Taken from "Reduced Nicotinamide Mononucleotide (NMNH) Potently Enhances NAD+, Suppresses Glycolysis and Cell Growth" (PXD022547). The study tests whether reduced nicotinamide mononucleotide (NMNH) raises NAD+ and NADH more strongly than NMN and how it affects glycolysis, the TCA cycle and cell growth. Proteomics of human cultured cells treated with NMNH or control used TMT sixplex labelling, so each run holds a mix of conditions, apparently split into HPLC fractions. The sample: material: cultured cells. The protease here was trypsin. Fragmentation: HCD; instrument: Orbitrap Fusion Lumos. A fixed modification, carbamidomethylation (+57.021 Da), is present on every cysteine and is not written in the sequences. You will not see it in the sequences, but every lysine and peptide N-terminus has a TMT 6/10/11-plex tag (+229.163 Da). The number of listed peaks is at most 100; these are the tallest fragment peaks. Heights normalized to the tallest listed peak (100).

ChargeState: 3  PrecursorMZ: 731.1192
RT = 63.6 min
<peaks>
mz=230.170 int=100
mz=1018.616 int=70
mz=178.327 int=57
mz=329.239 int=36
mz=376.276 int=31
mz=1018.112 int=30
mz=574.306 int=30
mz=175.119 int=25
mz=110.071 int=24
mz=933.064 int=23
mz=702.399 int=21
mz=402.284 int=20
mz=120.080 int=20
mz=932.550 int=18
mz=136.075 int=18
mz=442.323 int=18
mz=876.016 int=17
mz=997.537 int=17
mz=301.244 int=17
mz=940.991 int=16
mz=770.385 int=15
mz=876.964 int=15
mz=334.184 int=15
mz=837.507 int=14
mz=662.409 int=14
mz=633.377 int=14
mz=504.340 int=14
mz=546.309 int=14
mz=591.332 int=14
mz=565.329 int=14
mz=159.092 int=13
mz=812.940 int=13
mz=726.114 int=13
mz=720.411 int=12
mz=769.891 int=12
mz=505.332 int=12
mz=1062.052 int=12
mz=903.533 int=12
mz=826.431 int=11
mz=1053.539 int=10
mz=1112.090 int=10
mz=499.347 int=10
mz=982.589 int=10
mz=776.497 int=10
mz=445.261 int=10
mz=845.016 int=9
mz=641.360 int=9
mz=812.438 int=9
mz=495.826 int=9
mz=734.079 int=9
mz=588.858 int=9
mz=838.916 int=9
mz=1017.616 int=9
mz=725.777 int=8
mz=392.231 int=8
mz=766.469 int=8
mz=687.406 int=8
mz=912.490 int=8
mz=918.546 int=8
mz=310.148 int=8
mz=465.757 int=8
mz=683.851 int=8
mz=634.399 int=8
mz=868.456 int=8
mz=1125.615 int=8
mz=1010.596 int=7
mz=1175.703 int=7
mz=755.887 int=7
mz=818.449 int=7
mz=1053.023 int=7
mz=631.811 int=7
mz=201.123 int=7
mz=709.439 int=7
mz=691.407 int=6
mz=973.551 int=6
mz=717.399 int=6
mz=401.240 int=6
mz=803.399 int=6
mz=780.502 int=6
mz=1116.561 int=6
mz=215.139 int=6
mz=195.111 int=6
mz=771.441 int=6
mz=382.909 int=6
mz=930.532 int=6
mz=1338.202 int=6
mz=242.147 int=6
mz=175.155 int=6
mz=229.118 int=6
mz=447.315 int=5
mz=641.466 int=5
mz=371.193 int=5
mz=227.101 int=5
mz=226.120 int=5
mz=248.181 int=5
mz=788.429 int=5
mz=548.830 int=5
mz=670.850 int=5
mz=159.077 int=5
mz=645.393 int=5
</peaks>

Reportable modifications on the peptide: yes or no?
None.

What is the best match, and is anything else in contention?
VLGYIQLGQKEGAK
Confidence: 0.99

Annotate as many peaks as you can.
* 376.276 = y1
* 447.315 = y2
* 504.340 = y3
* 633.377 = y4
* 495.826 = y5++
* 1175.703 = y7
* 329.239 = b1
* 442.323 = b2
* 499.347 = b3
* 662.409 = b4
* 903.533 = b6
* 301.244 = a1
* 136.075 = immonium Y
* 230.170 = tag ion

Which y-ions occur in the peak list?
y1, y2, y3, y4, y5 and y7.

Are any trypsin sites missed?
The sequence shows 1: after K10.